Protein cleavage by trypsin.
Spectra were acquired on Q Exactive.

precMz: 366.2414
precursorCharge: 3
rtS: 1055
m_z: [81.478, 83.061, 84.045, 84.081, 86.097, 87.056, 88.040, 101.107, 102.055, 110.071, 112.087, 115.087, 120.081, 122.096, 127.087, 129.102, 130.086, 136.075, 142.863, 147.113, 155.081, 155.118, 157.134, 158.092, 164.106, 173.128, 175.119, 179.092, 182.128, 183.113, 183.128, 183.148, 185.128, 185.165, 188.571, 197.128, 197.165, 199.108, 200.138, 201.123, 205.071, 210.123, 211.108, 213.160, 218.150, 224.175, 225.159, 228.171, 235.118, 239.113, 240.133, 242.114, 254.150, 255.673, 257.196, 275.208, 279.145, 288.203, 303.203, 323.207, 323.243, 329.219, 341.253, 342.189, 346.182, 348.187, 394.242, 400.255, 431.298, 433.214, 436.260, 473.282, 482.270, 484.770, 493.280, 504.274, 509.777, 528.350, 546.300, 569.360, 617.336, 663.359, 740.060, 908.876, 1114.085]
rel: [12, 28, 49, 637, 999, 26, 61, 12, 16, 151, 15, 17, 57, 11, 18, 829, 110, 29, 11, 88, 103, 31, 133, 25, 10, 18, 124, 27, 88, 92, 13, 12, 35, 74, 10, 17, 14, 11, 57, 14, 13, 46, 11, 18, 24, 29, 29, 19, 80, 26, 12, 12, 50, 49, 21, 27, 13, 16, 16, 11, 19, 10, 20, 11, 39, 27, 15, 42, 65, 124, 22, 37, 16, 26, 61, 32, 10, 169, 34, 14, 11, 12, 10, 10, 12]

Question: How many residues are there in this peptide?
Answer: A total of 10 residues.

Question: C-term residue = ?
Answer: Lysine, written K.

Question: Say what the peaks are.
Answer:
  84.081 imm K-NH3
  86.097 imm L/I
  88.040 imm D
  101.107 a1+
  129.102 y1-H2O+
  130.086 y1-NH3+
  147.113 y1+
  224.175 b2-H2O+
  225.159 b2-NH3+
  254.150 internal PGV
  257.196 y2-H2O+
  275.208 y2+
  323.243 b3-H2O+
  341.253 b3+
  431.298 y4+
  528.350 y5+
  569.360 b5+

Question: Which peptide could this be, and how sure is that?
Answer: KLVIDPGVKK
Estimated confidence: 98%

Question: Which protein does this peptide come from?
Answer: Alpha/beta hydrolase family protein (BG04_5451, A0A0B6AZZ1), residues 167 to 176.

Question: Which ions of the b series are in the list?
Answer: b3 and b5.

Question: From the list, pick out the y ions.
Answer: y1, y2, y4 and y5.